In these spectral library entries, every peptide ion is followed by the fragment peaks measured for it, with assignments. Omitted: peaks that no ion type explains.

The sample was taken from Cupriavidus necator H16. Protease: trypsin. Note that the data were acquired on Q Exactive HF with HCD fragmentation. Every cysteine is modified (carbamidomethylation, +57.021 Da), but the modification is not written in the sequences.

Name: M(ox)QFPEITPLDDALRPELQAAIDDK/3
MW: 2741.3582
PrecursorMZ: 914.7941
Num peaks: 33
199.108 4 internal TP
212.103 6 b2-CH4SO
227.103 12 internal PE
258.091 5 b2-H2O
259.075 18 b2-NH3
262.140 10 y2
276.101 53 b2
300.154 4 internal DAL
340.186 7 internal PEI
359.172 17 b3-CH4SO
371.192 5 internal ELQ
377.166 9 y3
405.158 4 b3-H2O
423.170 65 b3
441.233 8 internal PEIT
490.251 6 y4
561.288 4 y5
632.325 3 y6
774.074 4 y21 3+
777.912 4 y14 2+
823.097 5 y22 3+
823.430 8 y22 3+ 13C
940.492 29 y17 2+
991.016 21 y18 2+
1047.559 11 y19 2+
1112.077 8 y20 2+
1151.606 5 y21-H2O 2+
1152.100 8 y21-NH3 2+
1160.606 100 y21 2+
1234.141 19 y22 2+
1439.789 5 y13
1554.821 6 y14
1879.983 10 y17
Match confidence: 99%

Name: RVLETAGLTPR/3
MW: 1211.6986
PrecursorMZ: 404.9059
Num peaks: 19
84.045 7 immonium E-H2O
86.097 100 immonium L/I
102.055 4 immonium E
120.081 11 b2-NH3 2+
175.119 6 y1
255.146 3 y2-NH3
272.172 5 y2
291.174 3 b5-H2O 2+
359.156 3 internal ETAG
369.261 5 b3
373.219 8 y3
486.304 3 y4
498.304 9 b4
543.325 17 y5
581.341 8 b5-H2O
599.350 7 b5
614.363 3 y6
727.411 4 b7
823.471 3 b8-NH3
Match confidence: 99%

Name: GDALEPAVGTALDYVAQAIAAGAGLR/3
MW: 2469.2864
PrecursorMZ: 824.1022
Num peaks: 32
175.119 14 y1
185.128 12 internal AL
200.103 17 internal AQ
243.134 8 internal LE
244.093 34 b3
268.165 9 internal PAV
271.140 10 internal AQA
299.171 6 internal VAQ
329.182 15 a4
345.224 14 y3
357.177 19 b4
416.261 11 y4
458.224 21 a5
468.209 8 b5-H2O
473.283 61 y5
486.219 43 b5
544.320 59 y6
615.357 100 y7
654.308 7 b7
725.383 27 a8
728.441 87 y8
753.377 28 b8
799.478 65 y9
927.538 45 y10
993.044 16 y21 2+
998.574 71 y11
1097.645 14 y12
1210.594 15 b13
1260.708 12 y13
1373.658 13 b14
1375.737 15 y14
1488.816 9 y15
Match confidence: 99%